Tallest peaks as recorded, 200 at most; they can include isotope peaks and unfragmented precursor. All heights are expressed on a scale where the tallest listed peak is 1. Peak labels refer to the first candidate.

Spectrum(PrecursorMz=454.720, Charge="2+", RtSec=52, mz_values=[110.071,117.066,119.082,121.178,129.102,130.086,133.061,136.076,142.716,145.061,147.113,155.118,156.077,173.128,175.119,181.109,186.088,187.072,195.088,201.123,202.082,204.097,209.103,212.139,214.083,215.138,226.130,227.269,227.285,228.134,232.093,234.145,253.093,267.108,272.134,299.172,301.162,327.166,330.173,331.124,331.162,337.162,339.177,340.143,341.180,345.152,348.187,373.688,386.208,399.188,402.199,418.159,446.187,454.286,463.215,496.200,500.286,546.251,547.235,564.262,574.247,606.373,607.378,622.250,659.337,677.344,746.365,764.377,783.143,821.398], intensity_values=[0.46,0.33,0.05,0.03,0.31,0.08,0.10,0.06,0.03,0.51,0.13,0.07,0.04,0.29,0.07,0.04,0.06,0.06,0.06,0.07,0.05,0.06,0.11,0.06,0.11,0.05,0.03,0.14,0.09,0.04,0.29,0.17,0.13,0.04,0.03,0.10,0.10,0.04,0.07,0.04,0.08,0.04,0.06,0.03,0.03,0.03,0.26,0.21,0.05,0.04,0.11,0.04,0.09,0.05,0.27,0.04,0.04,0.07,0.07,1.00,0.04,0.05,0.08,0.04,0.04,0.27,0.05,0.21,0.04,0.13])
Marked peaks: 147.113 (y1 +K), 234.145 (y2 +S), 348.187 (y3 +N), 463.215 (y4 +D), 564.262 (y5 +T), 677.344 (y6 +L), 339.177 (y6²⁺), 764.377 (y7 +S), 821.398 (y8 +G), 145.061 (b2 +SG), 232.093 (b3 +S), 129.102 (y1-H2O), 130.086 (y1-NH3), 331.162 (y3-NH3), 446.187 (y4-NH3), 546.251 (y5-H2O), 547.235 (y5-NH3), 659.337 (y6-H2O), 746.365 (y7-H2O), 373.688 (y7-H2O²⁺), 402.199 (y8-H2O²⁺), 214.083 (b3-H2O), 327.166 (b4-H2O), 117.066 (a2), 204.097 (a3), 173.128 (internal-SL-CO), 201.123 (internal-SL), 202.082 (internal-NS), 215.138 (internal-LT), 331.124 (internal-TDN), 418.159 (internal-TDNS)
Best candidate: SGSLTDNSK (0.99)
Monoisotopic mass: 907.4247 Da
Share of listed intensity explained: 67%
Backbone bonds with an ion: 8 of 8
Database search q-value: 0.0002
Observed mass: 907.425 Da
Order not fixed by the main ion series: none

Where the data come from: Proteolysis was carried out with trypsin. Fragmentation | HCD.